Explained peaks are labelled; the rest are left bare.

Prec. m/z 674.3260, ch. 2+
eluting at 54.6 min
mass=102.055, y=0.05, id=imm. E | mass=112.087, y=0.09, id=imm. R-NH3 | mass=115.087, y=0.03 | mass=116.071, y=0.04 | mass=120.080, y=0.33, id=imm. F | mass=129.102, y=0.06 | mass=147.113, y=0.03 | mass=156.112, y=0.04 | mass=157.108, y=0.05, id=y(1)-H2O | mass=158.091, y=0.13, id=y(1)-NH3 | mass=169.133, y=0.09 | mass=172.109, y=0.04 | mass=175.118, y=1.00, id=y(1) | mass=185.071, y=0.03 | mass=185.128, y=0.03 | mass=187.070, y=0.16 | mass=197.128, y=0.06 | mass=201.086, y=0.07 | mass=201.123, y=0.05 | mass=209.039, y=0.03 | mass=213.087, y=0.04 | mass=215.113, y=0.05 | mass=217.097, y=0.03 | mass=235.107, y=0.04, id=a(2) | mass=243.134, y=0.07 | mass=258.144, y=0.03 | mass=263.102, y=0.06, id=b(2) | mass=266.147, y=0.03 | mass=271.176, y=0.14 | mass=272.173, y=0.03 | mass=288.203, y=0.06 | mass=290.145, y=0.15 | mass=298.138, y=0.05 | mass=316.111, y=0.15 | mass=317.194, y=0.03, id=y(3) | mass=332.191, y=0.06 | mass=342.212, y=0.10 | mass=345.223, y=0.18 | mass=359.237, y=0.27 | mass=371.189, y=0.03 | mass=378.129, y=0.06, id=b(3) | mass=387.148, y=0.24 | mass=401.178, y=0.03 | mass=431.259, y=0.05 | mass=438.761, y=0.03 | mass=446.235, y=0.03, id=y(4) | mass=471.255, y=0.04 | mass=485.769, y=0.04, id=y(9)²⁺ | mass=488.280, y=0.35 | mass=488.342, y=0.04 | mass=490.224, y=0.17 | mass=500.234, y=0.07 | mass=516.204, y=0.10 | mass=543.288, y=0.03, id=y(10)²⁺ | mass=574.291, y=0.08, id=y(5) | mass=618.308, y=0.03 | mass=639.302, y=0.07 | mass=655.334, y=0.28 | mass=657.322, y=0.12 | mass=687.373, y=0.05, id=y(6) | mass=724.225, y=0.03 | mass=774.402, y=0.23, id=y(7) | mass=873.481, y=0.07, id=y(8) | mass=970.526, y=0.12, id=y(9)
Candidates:
#1 FDDPVSLQEAAR (0.99)
Formula: C58H90N16O21
Theoretical neutral mass: 1346.6466 Da
Precursor error: -6.8 ppm
Backbone bonds with an ion: 9 of 11
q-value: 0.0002
Source protein: Uncharacterized protein (NITMOv2_0276, A0A0K2G707)
Residues: 30-41
Protein's organism: Nitrospira moscoviensis
Observed mass: 1346.637 Da
Residues whose order the peaks leave open: F1-D2

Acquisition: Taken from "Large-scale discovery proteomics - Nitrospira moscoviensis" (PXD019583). Taxonomy: Nitrospira moscoviensis. The sample: run type: fraction series; strain: M-1; genome: NZ_CP011801.1; material: cells; medium: NOB mineral salts medium with nitrite; setting: membrane bioreactor, steady state; extract: soluble protein fraction, high pH reversed-phase fractionated; fraction: high pH fraction 2. The proteins were cleaved with trypsin. The instrument in this experiment was Q Exactive.